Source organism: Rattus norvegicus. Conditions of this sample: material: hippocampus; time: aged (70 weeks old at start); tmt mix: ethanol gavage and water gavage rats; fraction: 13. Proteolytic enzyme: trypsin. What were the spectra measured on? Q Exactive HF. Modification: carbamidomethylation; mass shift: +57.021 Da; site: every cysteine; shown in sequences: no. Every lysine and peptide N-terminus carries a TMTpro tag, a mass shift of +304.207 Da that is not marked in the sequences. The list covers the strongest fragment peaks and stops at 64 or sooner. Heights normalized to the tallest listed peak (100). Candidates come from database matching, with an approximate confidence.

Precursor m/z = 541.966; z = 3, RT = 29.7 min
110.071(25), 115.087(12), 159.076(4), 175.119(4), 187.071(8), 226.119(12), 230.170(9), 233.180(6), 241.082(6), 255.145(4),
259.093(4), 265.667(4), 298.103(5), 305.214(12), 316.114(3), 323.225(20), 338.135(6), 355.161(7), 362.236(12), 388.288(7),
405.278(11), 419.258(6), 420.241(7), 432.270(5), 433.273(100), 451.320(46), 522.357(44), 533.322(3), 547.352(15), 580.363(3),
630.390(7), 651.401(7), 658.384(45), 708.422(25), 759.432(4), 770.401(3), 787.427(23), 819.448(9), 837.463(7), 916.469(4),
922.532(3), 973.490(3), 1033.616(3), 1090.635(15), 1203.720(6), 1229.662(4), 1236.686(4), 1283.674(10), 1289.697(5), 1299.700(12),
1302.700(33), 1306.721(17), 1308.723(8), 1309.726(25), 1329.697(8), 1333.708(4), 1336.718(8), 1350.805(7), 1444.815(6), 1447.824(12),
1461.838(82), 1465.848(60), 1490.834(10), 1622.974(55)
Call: GAPQEEGEAK
Conf.: 0.99
PTMs: only the fixed ones | Calculated mass: 1622.8761 Da | Matched intensity: 40% | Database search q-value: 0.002 | Protein match: Brain acid soluble protein 1 (Basp1, Q05175) | Position in protein: 136-145 | Precursor neutral mass: 1622.876 Da | Cleavage: one end was not made by the enzyme
Assigned peaks: y1 (451.32); y2 (522.36); y3 (651.40); y4 (708.42); y5 (837.46); b1 (362.24); b2 (433.27); b4 (658.38); b5 (787.43); b6 (916.47); b7 (973.49); y5-H2O (819.45); b5-NH3 (770.40); a2 (405.28); a4 (630.39); a5 (759.43); internal EEG-H2O (298.10); internal EEG (316.11); internal PQE (355.16); intact tag (305.21)